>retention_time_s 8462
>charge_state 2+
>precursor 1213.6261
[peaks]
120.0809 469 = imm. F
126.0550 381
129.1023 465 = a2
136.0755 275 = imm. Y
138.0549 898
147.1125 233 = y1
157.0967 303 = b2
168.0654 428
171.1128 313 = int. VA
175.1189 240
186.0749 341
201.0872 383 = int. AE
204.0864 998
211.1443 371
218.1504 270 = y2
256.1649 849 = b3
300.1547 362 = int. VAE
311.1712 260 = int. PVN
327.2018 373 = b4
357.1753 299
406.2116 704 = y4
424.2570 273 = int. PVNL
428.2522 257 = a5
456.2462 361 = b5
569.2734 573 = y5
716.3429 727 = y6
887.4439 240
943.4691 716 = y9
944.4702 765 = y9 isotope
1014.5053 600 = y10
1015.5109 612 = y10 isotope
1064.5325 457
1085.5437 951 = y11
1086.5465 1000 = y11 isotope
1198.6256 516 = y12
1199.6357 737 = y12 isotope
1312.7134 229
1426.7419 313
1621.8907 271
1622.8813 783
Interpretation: GVVAEFDSPVNLIAAGGIFYGMAK (0.99)
Mods: none
Chemical formula: C112H172N26O32S
Theoretical neutral mass: 2425.2352 Da
Error: +1.0 ppm
Intensity explained: 68%
Bond coverage: 13 of 23
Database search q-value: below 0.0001
Organism: Mus musculus
Neutral mass: 2425.238 Da
Order not shown by the fragments: G1-V2, F6-L12, G16-I18, G21-M22

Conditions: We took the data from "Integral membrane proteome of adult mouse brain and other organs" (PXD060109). Derived from Mus musculus. The sample: genotype: wild type; material: intestine; extract: integral membrane fraction (carbonate-extracted); time: adult. The sample was digested using trypsin.